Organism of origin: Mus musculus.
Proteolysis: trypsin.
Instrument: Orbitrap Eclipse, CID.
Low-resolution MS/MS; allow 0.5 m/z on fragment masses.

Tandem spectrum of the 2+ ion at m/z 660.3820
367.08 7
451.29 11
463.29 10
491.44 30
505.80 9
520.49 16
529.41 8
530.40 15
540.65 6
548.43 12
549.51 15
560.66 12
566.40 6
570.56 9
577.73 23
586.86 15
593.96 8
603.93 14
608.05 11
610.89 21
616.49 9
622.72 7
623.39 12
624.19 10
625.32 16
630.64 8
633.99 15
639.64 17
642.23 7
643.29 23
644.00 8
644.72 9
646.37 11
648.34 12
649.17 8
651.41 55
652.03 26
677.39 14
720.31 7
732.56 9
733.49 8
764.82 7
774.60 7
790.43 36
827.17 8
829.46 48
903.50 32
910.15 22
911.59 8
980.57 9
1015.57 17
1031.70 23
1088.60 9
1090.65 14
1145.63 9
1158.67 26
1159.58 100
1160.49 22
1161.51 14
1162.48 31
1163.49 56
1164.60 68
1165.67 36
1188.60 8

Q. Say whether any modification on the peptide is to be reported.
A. Yes. To be listed: a TMTpro tag on the N-terminus.

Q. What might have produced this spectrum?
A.
* [+304.2071]-WWILQNR: 99%

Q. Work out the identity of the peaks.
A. 530.40 = y4+, 643.29 = y5+, 829.46 = y6+, 491.44 = b1+, 677.39 = b2+, 790.43 = b3+, 903.50 = b4+, 1031.70 = b5+, 1145.63 = b6+, 463.29 = a1+, 651.41 = parent-H2O++

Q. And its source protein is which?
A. Mitochondrial import inner membrane translocase subunit Tim29 (Timm29, Q8BGX2), residues 178 to 184.

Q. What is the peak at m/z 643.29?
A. The peak at m/z 643.29 belongs to y5+, i.e. the last 5 residues (ILQNR), charge 1+.

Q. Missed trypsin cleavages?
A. It has none.